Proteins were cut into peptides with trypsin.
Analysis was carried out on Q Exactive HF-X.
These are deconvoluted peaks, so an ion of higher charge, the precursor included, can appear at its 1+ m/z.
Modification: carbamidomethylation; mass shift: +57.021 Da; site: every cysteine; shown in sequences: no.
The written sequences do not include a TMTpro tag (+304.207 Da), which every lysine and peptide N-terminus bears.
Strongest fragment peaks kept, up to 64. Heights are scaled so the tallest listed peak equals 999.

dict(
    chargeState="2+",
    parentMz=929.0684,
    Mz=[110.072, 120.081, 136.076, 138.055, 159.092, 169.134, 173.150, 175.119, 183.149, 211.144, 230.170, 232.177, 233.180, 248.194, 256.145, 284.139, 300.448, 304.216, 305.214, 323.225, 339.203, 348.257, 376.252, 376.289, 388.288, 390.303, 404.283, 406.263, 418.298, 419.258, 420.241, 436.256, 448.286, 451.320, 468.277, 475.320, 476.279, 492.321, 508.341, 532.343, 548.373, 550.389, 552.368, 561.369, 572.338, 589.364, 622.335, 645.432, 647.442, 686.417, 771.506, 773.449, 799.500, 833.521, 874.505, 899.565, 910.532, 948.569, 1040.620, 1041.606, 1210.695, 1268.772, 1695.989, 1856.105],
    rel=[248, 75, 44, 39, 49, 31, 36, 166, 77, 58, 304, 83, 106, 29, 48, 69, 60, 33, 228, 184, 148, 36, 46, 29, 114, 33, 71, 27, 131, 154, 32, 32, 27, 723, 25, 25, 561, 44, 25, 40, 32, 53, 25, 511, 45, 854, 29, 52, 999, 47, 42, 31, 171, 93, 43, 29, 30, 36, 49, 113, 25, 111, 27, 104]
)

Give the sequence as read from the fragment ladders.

Neutral precursor mass: 1856.122 Da, from m/z 929.0684 at charge 2+.

y ions: C-terminus first, starting mass water plus a proton (19.018):
y1 451.320: +432.302 = K(+304.21)
y2 550.389: +99.069 = V
y3 647.442: +97.053 = P
y4 833.521: +186.079 = W
y(n) 1268.772: +435.251 = a gap, left open
Difference between MH+ and the last y ion: 588.36 = a gap that may be Q + R, after taking off the terminal +304.21 (this step gives no order)

b series, read from the N-terminus, starting from a proton (1.007):
b1 419.258: +418.251 = N with the terminal +304.21
b2 476.279: +57.021 = G
b3 589.364: +113.085 = L/I
b4 686.417: +97.053 = P
b5 799.500: +113.083 = L/I
b(n) 1210.695: +411.195 = a gap, left open
Difference between MH+ less water and the last b ion: 628.42 = a gap, left open

Given the precursor mass, the b ion at 799.500 and the y ion at 833.521 break bonds that are 225.12 apart: a gap that may be P + Q (this step gives no order)

These singly charged ions give only part of the sequence: NGLPL<gap 225.12>WPVK. Any L could be I.

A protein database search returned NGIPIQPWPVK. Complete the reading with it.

QP accounts for the 225.12 gap (calc. 225.111).
Calculated mass 1856.117 Da; observed 1856.122 Da.

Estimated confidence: confident, 99%
Peak identities:
159.09  imm(W)
183.15  internal-IP-CO
211.14  internal-IP
256.15  internal-PW-CO
284.14  internal-PW
305.21  whole tag
339.20  internal-PIQ
419.26  b1
436.26  internal-PIQP
448.29  a2
451.32  y1
476.28  b2
550.39  y2
561.37  a3
572.34  b3-NH3
589.36  b3
622.34  internal-PIQPW
647.44  y3
686.42  b4
771.51  a5
799.50  b5
833.52  y4
910.53  b6-NH3
1041.61  y6-NH3
1210.70  b8
1268.77  y8